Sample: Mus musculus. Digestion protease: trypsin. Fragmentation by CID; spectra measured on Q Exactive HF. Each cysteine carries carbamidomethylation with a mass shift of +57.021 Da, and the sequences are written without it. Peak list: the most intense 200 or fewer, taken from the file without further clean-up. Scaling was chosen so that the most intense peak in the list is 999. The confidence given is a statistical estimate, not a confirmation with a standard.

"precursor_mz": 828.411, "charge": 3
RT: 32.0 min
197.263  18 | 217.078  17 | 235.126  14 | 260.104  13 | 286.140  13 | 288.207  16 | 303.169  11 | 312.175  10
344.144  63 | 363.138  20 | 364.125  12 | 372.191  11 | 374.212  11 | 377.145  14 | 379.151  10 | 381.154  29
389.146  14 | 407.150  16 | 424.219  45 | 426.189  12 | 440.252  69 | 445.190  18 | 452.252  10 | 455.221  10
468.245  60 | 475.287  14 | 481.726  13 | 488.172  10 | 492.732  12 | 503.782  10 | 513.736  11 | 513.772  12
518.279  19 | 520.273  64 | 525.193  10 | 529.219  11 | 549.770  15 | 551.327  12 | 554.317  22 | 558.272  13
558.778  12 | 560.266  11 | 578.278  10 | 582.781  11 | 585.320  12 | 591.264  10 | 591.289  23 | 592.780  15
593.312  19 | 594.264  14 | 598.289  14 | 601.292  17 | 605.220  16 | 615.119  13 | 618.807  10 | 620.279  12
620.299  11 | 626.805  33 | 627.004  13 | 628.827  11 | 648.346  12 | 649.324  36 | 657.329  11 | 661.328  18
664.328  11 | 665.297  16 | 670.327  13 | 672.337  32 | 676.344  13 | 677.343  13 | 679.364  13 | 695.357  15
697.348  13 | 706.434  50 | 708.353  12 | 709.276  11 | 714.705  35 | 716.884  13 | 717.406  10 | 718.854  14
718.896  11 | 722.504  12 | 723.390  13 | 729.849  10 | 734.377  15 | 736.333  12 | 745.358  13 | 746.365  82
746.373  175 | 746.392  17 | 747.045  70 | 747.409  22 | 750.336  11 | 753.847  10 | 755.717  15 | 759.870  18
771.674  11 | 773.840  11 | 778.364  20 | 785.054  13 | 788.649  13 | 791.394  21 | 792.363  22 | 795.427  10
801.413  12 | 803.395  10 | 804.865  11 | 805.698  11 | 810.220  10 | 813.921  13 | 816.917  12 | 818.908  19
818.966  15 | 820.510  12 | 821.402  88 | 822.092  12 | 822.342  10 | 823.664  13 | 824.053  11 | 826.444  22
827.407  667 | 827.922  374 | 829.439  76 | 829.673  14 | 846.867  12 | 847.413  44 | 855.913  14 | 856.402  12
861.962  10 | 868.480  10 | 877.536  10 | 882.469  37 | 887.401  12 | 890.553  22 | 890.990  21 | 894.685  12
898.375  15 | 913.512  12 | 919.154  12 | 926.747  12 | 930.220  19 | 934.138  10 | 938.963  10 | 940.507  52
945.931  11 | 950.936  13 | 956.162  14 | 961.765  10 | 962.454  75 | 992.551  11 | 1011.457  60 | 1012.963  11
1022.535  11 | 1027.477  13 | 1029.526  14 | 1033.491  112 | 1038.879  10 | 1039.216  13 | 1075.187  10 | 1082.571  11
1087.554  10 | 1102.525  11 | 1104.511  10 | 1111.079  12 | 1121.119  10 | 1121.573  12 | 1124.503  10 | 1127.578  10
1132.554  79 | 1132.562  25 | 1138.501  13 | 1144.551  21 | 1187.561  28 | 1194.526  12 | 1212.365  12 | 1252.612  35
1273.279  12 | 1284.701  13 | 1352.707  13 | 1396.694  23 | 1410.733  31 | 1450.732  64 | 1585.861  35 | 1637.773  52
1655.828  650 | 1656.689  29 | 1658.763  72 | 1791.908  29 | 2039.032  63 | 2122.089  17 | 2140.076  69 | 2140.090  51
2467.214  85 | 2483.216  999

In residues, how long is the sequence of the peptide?
Its length is 23 residues.

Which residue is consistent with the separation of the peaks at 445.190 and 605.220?
With a residue mass of 160.031, cysteine (C) with carbamidomethylation matches the gap of 160.030.

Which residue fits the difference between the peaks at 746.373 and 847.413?
The match is threonine (T): gap 101.040, residue mass 101.048.

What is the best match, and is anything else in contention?
DEVTCVGHIIGAVVADTPEHAHR (99%)

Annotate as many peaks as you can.
217.08 = a2 | 286.14 = int VAD | 312.18 = y2 | 344.14 = b3 | 424.22 = y7^2 | 445.19 = b4 | 481.73 = y8^2 | 520.27 = y4 | 558.27 = y10-17^2 | 558.78 = y10-17^2+i | 591.29 = b11^2 | 605.22 = b5 | 626.81 = b12^2 | 649.32 = y5 | 676.34 = b13^2 | 746.37 = y6 | 818.91 = b16^2 | 847.41 = y7 | 861.96 = y16^2 | 898.38 = b8 | 962.45 = y8 | 1011.46 = b9 | 1033.49 = y9 | 1111.08 = y21-18^2 | 1132.55 = y10 | 1252.61 = b12 | 1450.73 = b14 | 1585.86 = y15 | 2039.03 = y19 | 2122.09 = y20-18 | 2140.08 = y20 | 2483.22 = prec